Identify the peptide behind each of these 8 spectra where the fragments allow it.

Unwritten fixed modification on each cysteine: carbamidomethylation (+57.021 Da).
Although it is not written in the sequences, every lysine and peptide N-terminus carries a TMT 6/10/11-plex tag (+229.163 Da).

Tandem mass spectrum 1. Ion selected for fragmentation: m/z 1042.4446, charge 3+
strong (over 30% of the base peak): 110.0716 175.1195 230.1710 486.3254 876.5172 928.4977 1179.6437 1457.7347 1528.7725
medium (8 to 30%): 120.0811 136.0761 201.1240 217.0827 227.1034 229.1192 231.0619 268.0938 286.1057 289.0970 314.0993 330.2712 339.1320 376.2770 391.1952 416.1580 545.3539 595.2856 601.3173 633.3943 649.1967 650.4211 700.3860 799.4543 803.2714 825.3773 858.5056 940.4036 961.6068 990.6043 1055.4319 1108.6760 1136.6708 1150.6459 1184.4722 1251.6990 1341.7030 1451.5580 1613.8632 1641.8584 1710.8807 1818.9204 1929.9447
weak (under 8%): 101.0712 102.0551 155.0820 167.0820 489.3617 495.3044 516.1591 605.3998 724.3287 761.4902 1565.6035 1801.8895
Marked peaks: 101.07 = imm Q; 102.06 = imm E; 110.07 = imm H; 136.08 = imm Y; 230.17 = whole tag; 231.06 = y2-H2O; 601.32 = b3; 649.20 = y6-H2O; 700.39 = b4; 799.45 = b5; 803.27 = y8-H2O; 928.50 = b6; 1341.70 = b9
Leading candidate: ENQVVELHYDAICQY(+79.97)MGPSDTDDD via the M+2 peak
Assignment confidence: outside chance
Alternatives: ENQVVELHYDAICQYMGPS(+79.97)DTDDD via the M+2 peak, outside chance; ENQVVELHYDAICQYMGPSDT(+79.97)DDD via the M+2 peak, outside chance; ENQVVELHY(+79.97)DAICQYMGPSDTDDD via the M+2 peak, outside chance
Precursor neutral mass: 3124.312 Da (M+2 peak)

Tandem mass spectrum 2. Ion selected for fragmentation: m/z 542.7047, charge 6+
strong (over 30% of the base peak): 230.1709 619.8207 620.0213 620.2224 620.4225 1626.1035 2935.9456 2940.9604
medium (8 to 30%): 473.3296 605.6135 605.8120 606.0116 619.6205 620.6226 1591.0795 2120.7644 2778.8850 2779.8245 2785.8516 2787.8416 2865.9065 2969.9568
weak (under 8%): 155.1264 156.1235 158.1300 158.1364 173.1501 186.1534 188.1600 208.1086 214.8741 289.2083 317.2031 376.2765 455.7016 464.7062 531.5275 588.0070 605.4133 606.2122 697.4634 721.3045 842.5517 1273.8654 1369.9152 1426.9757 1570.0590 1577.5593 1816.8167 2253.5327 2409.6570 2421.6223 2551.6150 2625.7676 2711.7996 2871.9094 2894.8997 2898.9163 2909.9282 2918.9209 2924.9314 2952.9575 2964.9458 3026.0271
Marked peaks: 230.17 = whole tag; 289.21 = a1; 317.20 = b1; 376.28 = y1; 473.33 = y2; 842.55 = b4; 1426.98 = y7
Leading candidate: SPAKPKAVKPKAAKPK via the M+1 peak
Assignment confidence: probable
Chemical formula: C132[13C]28H276N29[15N]7O32; Matched intensity: 9%; Protein: Histone H1.5 (H1-5, P16401); Precursor neutral mass: 3250.185 Da (M+1 peak)

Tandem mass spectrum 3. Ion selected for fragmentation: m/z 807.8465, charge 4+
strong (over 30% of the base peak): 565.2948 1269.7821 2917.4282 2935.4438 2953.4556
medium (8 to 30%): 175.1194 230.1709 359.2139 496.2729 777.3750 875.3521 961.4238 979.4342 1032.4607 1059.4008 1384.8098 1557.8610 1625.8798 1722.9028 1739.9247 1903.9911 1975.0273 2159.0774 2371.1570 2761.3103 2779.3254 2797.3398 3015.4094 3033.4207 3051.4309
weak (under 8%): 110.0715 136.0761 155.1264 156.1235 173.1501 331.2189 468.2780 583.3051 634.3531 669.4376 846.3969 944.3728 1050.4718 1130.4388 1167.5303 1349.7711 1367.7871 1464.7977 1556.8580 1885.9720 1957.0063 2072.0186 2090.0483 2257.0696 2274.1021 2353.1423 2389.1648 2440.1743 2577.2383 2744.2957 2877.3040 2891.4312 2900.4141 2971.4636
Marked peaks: 110.07 = imm H; 136.08 = imm Y; 175.12 = y1; 230.17 = whole tag; 331.22 = a1; 359.21 = b1; 468.28 = a2; 496.27 = b2; 565.29 = b3-H3PO4; 669.44 = y3; 777.38 = b5-H3PO4; 875.35 = b5; 944.37 = b6-H2O; 979.43 = b7-H3PO4; 1032.46 = y12-NH3^2; 1050.47 = b8-H3PO4; 1059.40 = b7-H2O; 1130.44 = b8-H2O; 1269.78 = y6; 1367.79 = y7-NH3; 1384.81 = y7; 1556.86 = y9; 1625.88 = y10-H3PO4; 1739.92 = y11-H3PO4
Leading candidate: EHS(+79.97)PDSDAY(+79.97)NS(+79.97)GDDKNEKHR
Assignment confidence: uncertain
Alternatives: EHS(+79.97)PDS(+79.97)DAYNS(+79.97)GDDKNEKHR, outside chance
Protein: Zinc finger CCCH domain-containing protein 13 (ZC3H13, Q5T200); Precursor neutral mass: 3227.357 Da

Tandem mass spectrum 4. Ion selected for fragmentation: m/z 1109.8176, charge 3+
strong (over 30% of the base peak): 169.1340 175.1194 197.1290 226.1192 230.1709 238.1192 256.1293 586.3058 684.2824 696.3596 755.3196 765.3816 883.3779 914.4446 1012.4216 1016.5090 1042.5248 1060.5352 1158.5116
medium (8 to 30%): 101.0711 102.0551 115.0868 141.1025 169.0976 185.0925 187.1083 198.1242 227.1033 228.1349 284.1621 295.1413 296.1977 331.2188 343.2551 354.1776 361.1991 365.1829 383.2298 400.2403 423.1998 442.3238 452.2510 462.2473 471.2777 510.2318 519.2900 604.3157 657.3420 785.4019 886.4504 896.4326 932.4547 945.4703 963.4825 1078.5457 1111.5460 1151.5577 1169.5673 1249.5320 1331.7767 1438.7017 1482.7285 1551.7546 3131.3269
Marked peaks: 101.07 = imm Q; 102.06 = imm E; 141.10 = PA-CO internal; 169.10 = PA internal; 169.13 = PV-CO internal; 175.12 = y1; 185.09 = SP internal; 187.11 = VS internal; 197.13 = PV internal; 198.12 = PQ-CO internal; 226.12 = PQ internal; 227.10 = EP internal; 230.17 = whole tag; 238.12 = PAS-H2O internal; 256.13 = PAS internal; 284.16 = SPV internal; 296.20 = PVV internal; 331.22 = b1; 354.18 = PQQ internal; 361.20 = y2; 383.23 = SPVV internal; 400.24 = b2-H3PO4; 452.25 = PASPV internal; 462.25 = y3; 471.28 = b3-H3PO4; 586.31 = b4-H3PO4; 657.34 = b5-H3PO4; 684.28 = b4; 696.36 = y5; 755.32 = b5; 765.38 = y6-H3PO4; 785.40 = b6-H3PO4; 883.38 = b6; 914.44 = b7-H3PO4; 963.48 = y8-H3PO4; 1012.42 = b7; 1060.54 = y9-H3PO4; 1158.51 = y9; 1169.57 = b10-H3PO4; 1249.53 = b10-H2O
Leading candidate: TS(+79.97)ADAQEPASPVVSPQQS(+79.97)PPTS(+79.97)PHTWR
Assignment confidence: favoured
Alternatives: TS(+79.97)ADAQEPASPVVS(+79.97)PQQSPPTS(+79.97)PHTWR, outside chance
Protein: RalBP1-associated Eps domain-containing protein 1 (REPS1, Q96D71); Precursor neutral mass: 3326.431 Da

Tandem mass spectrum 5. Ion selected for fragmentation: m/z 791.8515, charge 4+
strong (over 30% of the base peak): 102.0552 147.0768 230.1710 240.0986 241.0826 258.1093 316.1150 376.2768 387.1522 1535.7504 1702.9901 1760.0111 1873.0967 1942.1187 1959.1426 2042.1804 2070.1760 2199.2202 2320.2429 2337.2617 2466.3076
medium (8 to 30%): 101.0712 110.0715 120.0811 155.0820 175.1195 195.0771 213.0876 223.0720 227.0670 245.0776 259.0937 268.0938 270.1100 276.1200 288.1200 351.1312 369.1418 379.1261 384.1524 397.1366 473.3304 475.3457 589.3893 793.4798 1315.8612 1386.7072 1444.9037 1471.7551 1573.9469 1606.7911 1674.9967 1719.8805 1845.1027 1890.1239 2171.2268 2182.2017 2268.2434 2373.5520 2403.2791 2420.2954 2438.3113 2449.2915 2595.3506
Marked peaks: 101.07 = imm Q; 102.06 = imm E; 147.08 = y1; 230.17 = whole tag; 258.11 = y2-H2O; 259.09 = y2-NH3; 276.12 = y2; 316.12 = EEG internal; 387.15 = y3-H2O; 1315.86 = b5; 1444.90 = b6; 1573.95 = b7; 1675.00 = a8; 1702.99 = b8; 1760.01 = b9; 1845.10 = a10; 1873.10 = b10; 1942.12 = b11-H3PO4; 2070.18 = b12-H3PO4; 2199.22 = b13-H3PO4
Leading candidate: KLEKEEEEGIS(+79.97)QES(+79.97)S(+79.97)EEEQ
Assignment confidence: probable
Chemical formula: C114[13C]12H208N26[15N]3O58P3; Error: +0.8 ppm; Matched intensity: 49%; Protein: High mobility group protein HMG-I/HMG-Y (HMGA1, P17096); Precursor neutral mass: 3163.377 Da

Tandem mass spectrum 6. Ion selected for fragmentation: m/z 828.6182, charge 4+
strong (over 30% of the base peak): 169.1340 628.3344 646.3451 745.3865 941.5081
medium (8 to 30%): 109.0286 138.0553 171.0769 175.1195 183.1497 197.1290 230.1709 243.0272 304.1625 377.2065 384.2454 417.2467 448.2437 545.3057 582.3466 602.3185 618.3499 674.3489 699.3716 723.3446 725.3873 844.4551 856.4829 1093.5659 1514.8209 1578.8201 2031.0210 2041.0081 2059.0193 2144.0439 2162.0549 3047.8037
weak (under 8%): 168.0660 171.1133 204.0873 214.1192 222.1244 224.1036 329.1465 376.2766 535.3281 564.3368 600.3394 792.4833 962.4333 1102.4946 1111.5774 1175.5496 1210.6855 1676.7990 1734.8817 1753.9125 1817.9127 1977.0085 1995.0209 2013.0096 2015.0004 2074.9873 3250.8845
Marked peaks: 169.13 = PV-CO internal; 171.11 = VA internal; 175.12 = y1; 197.13 = PV internal; 230.17 = whole tag; 304.16 = y2; 329.15 = AEQ internal; 377.21 = b1; 384.25 = b2-CH4SO; 417.25 = y3; 448.24 = b2; 582.35 = b4-CH4SO; 618.35 = a4; 628.33 = b4-H2O; 646.35 = b4; 674.35 = y5; 725.39 = b5-H2O; 745.39 = y6; 792.48 = b6-CH4SO; 844.46 = y7; 856.48 = b6; 941.51 = y8; 1111.58 = y10-H3PO4; 1210.69 = b9; 1578.82 = b13-H3PO4; 1676.80 = b13
Leading candidate: M(+15.99)APTPIPTRS(+79.97)PSDSS(+79.97)TAST(+79.97)PVAEQIER
Assignment confidence: outside chance
Alternatives: M(+15.99)APTPIPTRS(+79.97)PSDS(+79.97)STAST(+79.97)PVAEQIER, outside chance; M(+15.99)APTPIPTRS(+79.97)PSDSST(+79.97)AST(+79.97)PVAEQIER, outside chance; M(+15.99)APTPIPTRS(+79.97)PSDSS(+79.97)TAS(+79.97)TPVAEQIER, outside chance
Precursor neutral mass: 3310.444 Da

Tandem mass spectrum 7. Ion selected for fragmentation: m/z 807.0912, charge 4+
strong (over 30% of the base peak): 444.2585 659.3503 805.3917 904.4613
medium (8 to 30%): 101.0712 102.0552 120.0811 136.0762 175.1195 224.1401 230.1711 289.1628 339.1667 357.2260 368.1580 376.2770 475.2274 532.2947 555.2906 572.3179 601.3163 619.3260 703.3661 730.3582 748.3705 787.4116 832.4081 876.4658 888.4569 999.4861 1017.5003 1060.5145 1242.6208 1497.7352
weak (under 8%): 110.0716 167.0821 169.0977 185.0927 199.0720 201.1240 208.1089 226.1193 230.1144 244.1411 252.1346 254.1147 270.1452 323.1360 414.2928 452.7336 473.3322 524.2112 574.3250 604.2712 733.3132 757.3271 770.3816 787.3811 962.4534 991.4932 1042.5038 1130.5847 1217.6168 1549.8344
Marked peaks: 101.07 = imm Q; 102.06 = imm E; 167.08 = PS-H2O internal; 175.12 = y1; 185.09 = PS internal; 201.12 = LS internal; 230.11 = TQ internal; 230.17 = whole tag; 244.14 = y2-H3PO4; 357.23 = y3-H3PO4; 444.26 = y4-H3PO4; 532.29 = b3; 572.32 = y5-H3PO4; 601.32 = b4-H2O; 619.33 = b4; 659.35 = y6-H3PO4; 730.36 = b5-H2O; 748.37 = b5; 757.33 = y6; 787.38 = b6-H2O; 787.41 = y7-H3PO4; 805.39 = b6; 876.47 = a7; 888.46 = y8-H3PO4; 904.46 = b7; 991.49 = b8; 1017.50 = y9-H3PO4; 1060.51 = b9-H3PO4; 1130.58 = y10-H3PO4; 1217.62 = y11-H3PO4
Leading candidate: SQSSEGVSS(+79.97)LSSS(+79.97)PSNSLETQSQSLS(+79.97)R
Assignment confidence: outside chance
Alternatives: SQSSEGVSSLS(+79.97)SS(+79.97)PSNSLETQSQSLS(+79.97)R, outside chance; SQSSEGVSS(+79.97)LS(+79.97)SSPSNSLETQSQSLS(+79.97)R, outside chance; SQSSEGVSS(+79.97)LSS(+79.97)SPSNSLETQSQSLS(+79.97)R, outside chance
Precursor neutral mass: 3224.336 Da

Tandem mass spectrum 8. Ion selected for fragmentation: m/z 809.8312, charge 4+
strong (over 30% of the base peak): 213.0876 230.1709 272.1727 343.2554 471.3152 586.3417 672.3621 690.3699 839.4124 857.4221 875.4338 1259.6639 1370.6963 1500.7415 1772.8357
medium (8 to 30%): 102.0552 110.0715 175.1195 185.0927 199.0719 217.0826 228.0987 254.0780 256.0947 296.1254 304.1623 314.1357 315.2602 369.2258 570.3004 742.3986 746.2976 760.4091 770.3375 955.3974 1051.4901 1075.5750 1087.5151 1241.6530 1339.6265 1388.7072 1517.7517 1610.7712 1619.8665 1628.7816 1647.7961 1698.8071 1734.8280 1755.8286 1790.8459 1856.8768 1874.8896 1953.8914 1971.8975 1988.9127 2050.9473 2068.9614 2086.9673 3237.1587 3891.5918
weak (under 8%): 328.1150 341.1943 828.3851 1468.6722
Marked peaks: 102.06 = imm E; 110.07 = imm H; 175.12 = y1; 185.09 = SP internal; 213.09 = DP internal; 230.17 = whole tag; 272.17 = y2; 315.26 = a1; 328.12 = DPD internal; 341.19 = y3-H3PO4; 343.26 = b1; 471.32 = b2; 586.34 = b3; 672.36 = y6-H3PO4; 742.40 = b5-H2O; 760.41 = b5; 770.34 = y6; 857.42 = b6-H2O; 875.43 = b6; 1087.52 = b8; 1259.66 = y12-H3PO4; 1339.63 = y12-H2O; 1388.71 = y13-H3PO4; 1468.67 = y13-H2O; 1517.75 = y14-H3PO4
Leading candidate: LQDSSDPDT(+79.97)GS(+79.97)EEEGSSRLSPPHS(+79.97)PR
Assignment confidence: uncertain
Alternatives: LQDSSDPDTGS(+79.97)EEEGSSRLS(+79.97)PPHS(+79.97)PR, outside chance; LQDSSDPDT(+79.97)GSEEEGSSRLS(+79.97)PPHS(+79.97)PR, outside chance
Protein: Rho guanine nucleotide exchange factor 2 (ARHGEF2, Q92974); Precursor neutral mass: 3235.296 Da

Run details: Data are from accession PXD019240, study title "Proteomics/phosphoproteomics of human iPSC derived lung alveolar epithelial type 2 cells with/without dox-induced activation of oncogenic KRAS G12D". Species sampled: Homo sapiens. Digestion of the proteins employed trypsin. Instrument used: Q Exactive HF-X. Where isotope peaks gave a fragment's charge, it was converted to its singly charged m/z.